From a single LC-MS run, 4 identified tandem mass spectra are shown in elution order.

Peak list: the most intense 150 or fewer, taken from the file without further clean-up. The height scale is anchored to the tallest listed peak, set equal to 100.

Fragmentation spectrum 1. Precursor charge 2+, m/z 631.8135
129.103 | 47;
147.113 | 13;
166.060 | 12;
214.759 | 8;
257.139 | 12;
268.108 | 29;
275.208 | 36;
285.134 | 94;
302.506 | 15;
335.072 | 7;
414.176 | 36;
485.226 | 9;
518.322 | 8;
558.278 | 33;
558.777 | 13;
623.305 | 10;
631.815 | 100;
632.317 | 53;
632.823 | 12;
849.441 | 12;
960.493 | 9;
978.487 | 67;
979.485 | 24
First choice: FHEMAEKDKK [firm]
Mods: none
Chemical formula: C55H87N15O17S
Mass error: -0.0 ppm
Residues whose order the peaks leave open: M4-E6, K7-D8
Matched peaks: 129.10 = y1-H2O | 147.11 = y1 | 257.14 = a2 | 275.21 = y2 | 285.13 = b2 | 414.18 = b3 | 518.32 = y4 | 558.28 = y9 2+ | 558.78 = y9 2+ isotope | 623.31 = precursor-NH3 2+ | 631.82 = precursor 2+ | 632.32 = precursor 2+ isotope | 632.82 = precursor 2+ 2nd isotope | 849.44 = y7 | 960.49 = y8-H2O | 978.49 = y8 | 979.49 = y8 isotope

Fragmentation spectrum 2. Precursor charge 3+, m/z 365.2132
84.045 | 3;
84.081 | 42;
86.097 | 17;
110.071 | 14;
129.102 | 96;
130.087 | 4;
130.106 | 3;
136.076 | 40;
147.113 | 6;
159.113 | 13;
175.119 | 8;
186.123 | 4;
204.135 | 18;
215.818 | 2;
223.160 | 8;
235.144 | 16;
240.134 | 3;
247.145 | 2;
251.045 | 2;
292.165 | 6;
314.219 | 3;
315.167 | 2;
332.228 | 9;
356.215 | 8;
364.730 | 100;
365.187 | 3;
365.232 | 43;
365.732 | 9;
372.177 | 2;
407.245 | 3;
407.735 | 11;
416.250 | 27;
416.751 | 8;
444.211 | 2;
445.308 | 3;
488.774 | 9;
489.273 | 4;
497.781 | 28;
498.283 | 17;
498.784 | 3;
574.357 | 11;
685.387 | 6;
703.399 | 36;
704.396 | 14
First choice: VYKEEIKGK [firm]
Mods: none
Chemical formula: C50H84N12O15
Mass error: -0.1 ppm
Residues whose order the peaks leave open: none
Matched peaks: 84.05 = immonium E-H2O | 84.08 = immonium K-NH3 | 86.10 = immonium L/I | 129.10 = y1-H2O | 130.09 = y1-NH3 | 130.11 = y1-H2O isotope | 136.08 = immonium Y | 147.11 = y1 | 186.12 = y2-H2O | 204.14 = y2 | 223.16 = y4 2+ | 235.14 = a2 | 292.17 = internal-YK | 314.22 = y3-H2O | 332.23 = y3 | 372.18 = internal-EEI | 407.25 = y7-H2O 2+ | 407.74 = y7-NH3 2+ | 416.25 = y7 2+ | 416.75 = y7 2+ isotope | 445.31 = y4 | 488.77 = y8-H2O 2+ | 489.27 = y8-H2O 2+ isotope | 497.78 = y8 2+ | 498.28 = y8 2+ isotope | 498.78 = y8 2+ 2nd isotope | 574.36 = y5 | 685.39 = y6-H2O | 703.40 = y6 | 704.40 = y6 isotope

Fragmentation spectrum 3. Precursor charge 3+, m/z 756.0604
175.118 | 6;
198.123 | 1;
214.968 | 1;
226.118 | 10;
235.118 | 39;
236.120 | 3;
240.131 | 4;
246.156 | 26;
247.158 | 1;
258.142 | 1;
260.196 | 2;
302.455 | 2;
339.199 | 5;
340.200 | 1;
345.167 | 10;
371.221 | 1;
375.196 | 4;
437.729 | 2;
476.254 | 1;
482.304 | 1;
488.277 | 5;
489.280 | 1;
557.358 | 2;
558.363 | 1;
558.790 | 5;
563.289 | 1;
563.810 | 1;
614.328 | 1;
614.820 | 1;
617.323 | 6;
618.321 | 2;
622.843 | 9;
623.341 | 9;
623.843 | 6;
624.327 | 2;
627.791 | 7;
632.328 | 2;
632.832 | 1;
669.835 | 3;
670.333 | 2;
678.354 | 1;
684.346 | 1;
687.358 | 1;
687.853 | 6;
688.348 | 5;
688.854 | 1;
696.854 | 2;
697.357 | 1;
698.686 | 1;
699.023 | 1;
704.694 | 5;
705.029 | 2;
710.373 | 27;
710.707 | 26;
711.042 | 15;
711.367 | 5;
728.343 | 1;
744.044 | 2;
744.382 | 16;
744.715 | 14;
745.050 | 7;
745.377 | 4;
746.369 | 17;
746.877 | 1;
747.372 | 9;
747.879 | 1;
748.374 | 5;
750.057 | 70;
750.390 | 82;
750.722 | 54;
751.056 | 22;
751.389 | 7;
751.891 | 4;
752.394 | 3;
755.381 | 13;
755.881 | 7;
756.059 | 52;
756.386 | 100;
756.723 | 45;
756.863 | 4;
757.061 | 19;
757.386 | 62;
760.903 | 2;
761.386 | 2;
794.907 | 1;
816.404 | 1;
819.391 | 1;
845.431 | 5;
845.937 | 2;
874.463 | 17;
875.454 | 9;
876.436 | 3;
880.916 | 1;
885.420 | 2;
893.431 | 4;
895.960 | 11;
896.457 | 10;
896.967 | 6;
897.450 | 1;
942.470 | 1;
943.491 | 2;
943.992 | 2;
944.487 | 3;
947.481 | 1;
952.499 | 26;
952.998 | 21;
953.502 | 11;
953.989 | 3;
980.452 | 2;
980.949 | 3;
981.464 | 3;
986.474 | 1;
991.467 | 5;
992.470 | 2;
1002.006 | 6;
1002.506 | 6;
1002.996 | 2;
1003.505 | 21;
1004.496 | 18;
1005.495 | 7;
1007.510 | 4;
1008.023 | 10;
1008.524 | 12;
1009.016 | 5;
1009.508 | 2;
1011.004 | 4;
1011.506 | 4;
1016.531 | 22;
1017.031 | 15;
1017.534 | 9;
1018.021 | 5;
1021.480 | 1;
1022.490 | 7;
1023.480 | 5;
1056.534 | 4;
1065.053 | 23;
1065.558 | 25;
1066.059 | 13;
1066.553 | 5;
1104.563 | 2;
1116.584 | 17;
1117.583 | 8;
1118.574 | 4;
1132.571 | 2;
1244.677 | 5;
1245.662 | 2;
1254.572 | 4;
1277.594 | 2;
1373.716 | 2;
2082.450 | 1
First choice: HPQLTTSQEKLEKEELEAR [firm]
Mods: none
Chemical formula: C96H160N28O35
Mass error: -0.3 ppm
Residues whose order the peaks leave open: S7-Q8
Matched peaks: 175.12 = y1 | 198.12 = internal-PQ-CO | 226.12 = internal-PQ | 235.12 = b2 | 236.12 = b2 isotope | 240.13 = internal-EK-H2O | 246.16 = y2 | 247.16 = y2 isotope | 258.14 = internal-EK | 339.20 = internal-PQL | 340.20 = internal-PQL isotope | 345.17 = b3-H2O | 375.20 = y3 | 437.73 = y7 2+ | 476.25 = b4 | 488.28 = y4 | 489.28 = y4 isotope | 558.79 = y9 2+ | 614.33 = y10-NH3 2+ | 617.32 = y5 | 618.32 = y5 isotope | 622.84 = y10 2+ | 623.34 = b11-H2O 2+ | 623.84 = b11-H2O 2+ isotope | 632.33 = b11 2+ | 632.83 = b11 2+ isotope | 678.35 = b6 | 687.36 = y11 2+ | 687.85 = b12-H2O 2+ | 688.35 = b12-H2O 2+ isotope | 688.85 = b12-H2O 2+ 2nd isotope | 696.85 = b12 2+ | 697.36 = b12 2+ isotope | 710.37 = y18 3+ | 710.71 = y18 3+ isotope | 711.04 = y18 3+ 2nd isotope | 728.34 = y6-H2O | 746.37 = y6 | 747.37 = y6 isotope | 748.37 = y6 2nd isotope | 750.06 = precursor-H2O 3+ | 750.39 = precursor-H2O 3+ isotope | 750.72 = precursor-H2O 3+ 2nd isotope | 751.06 = precursor-H2O 3+ 3rd isotope | 756.06 = precursor 3+ | 760.90 = b13 2+ | 794.91 = y13 2+ | 816.40 = b14-H2O 2+ | 845.43 = y14 2+ | 845.94 = y14 2+ isotope | 874.46 = y7 | 876.44 = b8-NH3 | 893.43 = b8 | 895.96 = y15 2+ | 896.46 = y15 2+ isotope | 943.49 = y16-H2O 2+ | 943.99 = y16-H2O 2+ isotope | 944.49 = y16-H2O 2+ 2nd isotope | 952.50 = y16 2+ | 953.00 = y16 2+ isotope | 953.50 = y16 2+ 2nd isotope | 986.47 = y8-NH3 | 1002.01 = b17-H2O 2+ | 1002.51 = b17-H2O 2+ isotope | 1003.51 = y8 | 1004.50 = b9-H2O | 1005.50 = b9-H2O isotope | 1007.51 = y17-H2O 2+ | 1008.02 = y17-NH3 2+ | 1008.52 = y17-NH3 2+ isotope | 1011.00 = b17 2+ | 1011.51 = b17 2+ isotope | 1016.53 = y17 2+ | 1017.03 = y17 2+ isotope | 1017.53 = y17 2+ 2nd isotope | 1022.49 = b9 | 1056.53 = y18-NH3 2+ | 1065.05 = y18 2+ | 1065.56 = y18 2+ isotope | 1066.06 = y18 2+ 2nd isotope | 1066.55 = y18 2+ 3rd isotope | 1116.58 = y9 | 1117.58 = y9 isotope | 1132.57 = b10-H2O | 1244.68 = y10 | 1245.66 = b11-H2O | 1373.72 = y11

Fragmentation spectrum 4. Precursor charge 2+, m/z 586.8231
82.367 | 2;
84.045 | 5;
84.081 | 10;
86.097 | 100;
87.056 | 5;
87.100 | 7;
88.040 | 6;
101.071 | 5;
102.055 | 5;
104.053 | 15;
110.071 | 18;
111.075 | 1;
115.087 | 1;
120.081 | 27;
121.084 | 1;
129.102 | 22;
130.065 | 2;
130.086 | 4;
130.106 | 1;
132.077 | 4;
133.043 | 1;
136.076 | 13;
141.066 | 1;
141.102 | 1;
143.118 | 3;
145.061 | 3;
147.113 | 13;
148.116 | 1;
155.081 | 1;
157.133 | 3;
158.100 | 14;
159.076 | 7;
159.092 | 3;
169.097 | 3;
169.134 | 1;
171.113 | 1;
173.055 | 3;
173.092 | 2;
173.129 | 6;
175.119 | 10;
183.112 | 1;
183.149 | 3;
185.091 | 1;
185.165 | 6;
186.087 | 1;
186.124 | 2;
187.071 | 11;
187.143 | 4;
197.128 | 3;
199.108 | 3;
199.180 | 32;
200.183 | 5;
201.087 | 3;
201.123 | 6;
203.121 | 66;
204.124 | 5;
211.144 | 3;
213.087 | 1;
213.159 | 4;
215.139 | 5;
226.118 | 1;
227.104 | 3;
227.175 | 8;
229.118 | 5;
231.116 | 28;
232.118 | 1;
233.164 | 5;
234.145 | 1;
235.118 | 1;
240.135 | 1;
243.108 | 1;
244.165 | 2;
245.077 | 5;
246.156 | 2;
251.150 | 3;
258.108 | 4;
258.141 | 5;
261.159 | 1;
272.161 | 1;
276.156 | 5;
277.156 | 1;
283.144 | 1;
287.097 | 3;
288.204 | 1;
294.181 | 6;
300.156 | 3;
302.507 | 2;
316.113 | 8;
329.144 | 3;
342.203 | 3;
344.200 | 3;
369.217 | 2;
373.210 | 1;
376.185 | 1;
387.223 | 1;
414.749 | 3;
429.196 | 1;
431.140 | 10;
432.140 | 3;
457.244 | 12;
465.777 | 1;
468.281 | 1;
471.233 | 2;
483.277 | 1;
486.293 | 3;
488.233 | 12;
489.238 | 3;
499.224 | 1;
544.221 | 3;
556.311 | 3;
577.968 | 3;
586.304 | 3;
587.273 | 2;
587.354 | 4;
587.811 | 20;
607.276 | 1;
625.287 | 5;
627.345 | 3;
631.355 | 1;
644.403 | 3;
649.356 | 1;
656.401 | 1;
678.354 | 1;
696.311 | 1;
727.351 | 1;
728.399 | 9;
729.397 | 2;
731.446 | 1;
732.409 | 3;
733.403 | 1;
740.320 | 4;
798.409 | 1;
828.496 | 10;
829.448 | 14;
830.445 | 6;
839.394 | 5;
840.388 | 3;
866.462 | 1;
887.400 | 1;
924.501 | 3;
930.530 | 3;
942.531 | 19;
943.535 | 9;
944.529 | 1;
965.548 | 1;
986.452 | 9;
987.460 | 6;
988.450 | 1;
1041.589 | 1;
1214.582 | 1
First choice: MVLTTAVYFK [firm]
Mods: none
Chemical formula: C56H89N11O14S
Mass error: +0.5 ppm
Residues whose order the peaks leave open: none
Matched peaks: 84.08 = immonium K-NH3 | 86.10 = immonium L/I | 87.10 = immonium L/I isotope | 104.05 = immonium M | 120.08 = immonium F | 121.08 = immonium F isotope | 129.10 = y1-H2O | 130.09 = y1-NH3 | 130.11 = y1-H2O isotope | 136.08 = immonium Y | 143.12 = internal-AV-CO | 147.11 = y1 | 148.12 = y1 isotope | 155.08 = internal-TA-H2O | 171.11 = internal-AV | 173.09 = internal-TA | 185.17 = internal-VL-CO | 187.14 = internal-LT-CO | 197.13 = internal-LT-H2O | 203.12 = a2 | 204.12 = a2 isotope | 213.16 = internal-VL | 215.14 = internal-LT | 231.12 = b2 | 232.12 = b2 isotope | 272.16 = internal-TAV | 294.18 = y2 | 344.20 = b3 | 373.21 = internal-TTAV | 387.22 = internal-LTTA | 457.24 = y3 | 556.31 = y4 | 627.35 = y5 | 728.40 = y6 | 729.40 = y6 isotope | 829.45 = y7 | 830.45 = y7 isotope | 942.53 = y8 | 943.54 = y8 isotope | 1041.59 = y9
Apparently also in the isolation window: LLDAEDIFVDHPDEK, charge 3, m/z 585.95; its peaks: 227.18 = b2 | 276.16 = y2 | 342.20 = b3 | 488.23 = y4 | 740.32 = y6 | 839.39 = y7 | 986.45 = y8

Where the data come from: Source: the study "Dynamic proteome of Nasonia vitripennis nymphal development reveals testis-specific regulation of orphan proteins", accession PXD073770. Source organism: Nasonia vitripennis. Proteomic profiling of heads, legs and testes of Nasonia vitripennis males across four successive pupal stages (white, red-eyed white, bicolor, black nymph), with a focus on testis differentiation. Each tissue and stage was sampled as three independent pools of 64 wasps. Digested with trypsin. Acquisition was done on Q Exactive HF.